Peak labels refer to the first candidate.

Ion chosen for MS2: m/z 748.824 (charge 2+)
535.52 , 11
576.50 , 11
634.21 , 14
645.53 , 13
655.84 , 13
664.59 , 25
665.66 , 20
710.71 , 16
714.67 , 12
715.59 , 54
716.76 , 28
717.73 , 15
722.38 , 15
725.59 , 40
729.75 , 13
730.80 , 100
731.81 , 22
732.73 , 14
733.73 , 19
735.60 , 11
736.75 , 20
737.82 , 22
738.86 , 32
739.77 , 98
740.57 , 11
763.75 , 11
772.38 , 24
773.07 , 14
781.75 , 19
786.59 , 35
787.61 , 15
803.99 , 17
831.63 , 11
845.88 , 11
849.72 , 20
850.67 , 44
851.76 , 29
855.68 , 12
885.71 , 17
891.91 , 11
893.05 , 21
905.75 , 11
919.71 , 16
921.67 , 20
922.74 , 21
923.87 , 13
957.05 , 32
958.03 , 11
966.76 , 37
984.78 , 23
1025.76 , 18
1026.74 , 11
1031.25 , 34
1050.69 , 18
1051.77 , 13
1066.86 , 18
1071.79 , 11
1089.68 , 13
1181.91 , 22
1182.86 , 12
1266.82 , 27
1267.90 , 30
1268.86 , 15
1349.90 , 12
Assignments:
parent-H2O²⁺	739.77
Assignment: EETSMDDLWWGK, 90%
Molecular formula: C66H93N15O23S
Matched intensity: 7%
Bonds covered: 0 of 11
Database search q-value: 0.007
Observed mass: 1495.633 Da
Order not fixed by the main ion series: E1-K12

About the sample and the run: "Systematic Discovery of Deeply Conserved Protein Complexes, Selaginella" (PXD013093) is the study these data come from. Material from Selaginella moellendorffii was analysed. Digestion: trypsin. Instrument: Orbitrap Fusion Lumos. Fragment masses are of low resolution, good to about 0.5 m/z.